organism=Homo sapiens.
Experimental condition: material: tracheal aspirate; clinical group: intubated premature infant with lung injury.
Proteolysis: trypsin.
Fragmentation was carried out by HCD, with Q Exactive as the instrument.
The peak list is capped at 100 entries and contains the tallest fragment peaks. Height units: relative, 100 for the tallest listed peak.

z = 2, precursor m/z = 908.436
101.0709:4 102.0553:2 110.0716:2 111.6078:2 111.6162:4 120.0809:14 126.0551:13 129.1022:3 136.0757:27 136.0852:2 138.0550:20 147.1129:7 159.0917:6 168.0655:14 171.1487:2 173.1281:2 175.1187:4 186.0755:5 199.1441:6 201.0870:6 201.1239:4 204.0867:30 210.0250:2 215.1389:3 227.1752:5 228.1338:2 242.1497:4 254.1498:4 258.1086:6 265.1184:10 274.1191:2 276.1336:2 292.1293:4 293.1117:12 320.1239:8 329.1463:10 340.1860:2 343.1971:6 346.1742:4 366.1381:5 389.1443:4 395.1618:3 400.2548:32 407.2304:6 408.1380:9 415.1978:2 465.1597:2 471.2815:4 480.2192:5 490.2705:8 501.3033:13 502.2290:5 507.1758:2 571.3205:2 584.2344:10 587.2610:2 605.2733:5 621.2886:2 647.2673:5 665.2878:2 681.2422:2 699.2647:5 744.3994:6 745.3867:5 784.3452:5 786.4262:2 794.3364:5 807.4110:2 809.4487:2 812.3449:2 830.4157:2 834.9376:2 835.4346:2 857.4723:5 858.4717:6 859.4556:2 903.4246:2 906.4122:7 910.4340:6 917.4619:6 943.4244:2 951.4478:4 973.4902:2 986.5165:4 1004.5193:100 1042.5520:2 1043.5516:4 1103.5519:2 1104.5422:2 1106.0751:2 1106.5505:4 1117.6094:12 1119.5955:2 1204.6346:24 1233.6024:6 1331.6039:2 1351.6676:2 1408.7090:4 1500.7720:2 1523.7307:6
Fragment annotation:
m/z 147.1129: y1 +K
m/z 400.2548: y4 +PGV
m/z 501.3033: y5 +T
m/z 744.3994: y7 +GW
m/z 1004.5193: y9 +PY
m/z 1117.6094: y10 +L
m/z 1204.6346: y11 +S
m/z 1408.7090: y13 +GF
m/z 1523.7307: y14 +D
m/z 293.1117: b2 +YE
m/z 408.1380: b3 +D
m/z 465.1597: b4 +G
m/z 699.2647: b6 +FS
m/z 812.3449: b7 +L
m/z 129.1022: y1-H2O
m/z 986.5165: y9-H2O
m/z 681.2422: b6-H2O
m/z 794.3364: b7-H2O
m/z 265.1184: a2
m/z 784.3452: a7
m/z 173.1281: int(SL-CO)
m/z 201.1239: int(SL)
m/z 254.1498: int(PGV)
m/z 274.1191: int(GFS-H2O)
m/z 292.1293: int(GFS)
m/z 320.1239: int(DGF)
m/z 605.2733: int(PYGWT)
m/z 102.0553: imm. E
m/z 120.0809: imm. F
m/z 136.0757: imm. Y
m/z 159.0917: imm. W
Ranked matches:
- YEDGFSLPYGWTPGVK | 99%
Modified residues: none; Elemental formula: C87H118N18O25; Calculated monoisotopic mass: 1814.8516 Da; Intensity explained: 52%; Bond coverage: 10 of 15; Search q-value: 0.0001; Protein: Myeloperoxidase (MPO, P05164); Protein positions: 203-218; Taxon: Homo sapiens; Order not shown by the fragments: Y1-E2, P8-Y9, G10-W11, P13-V15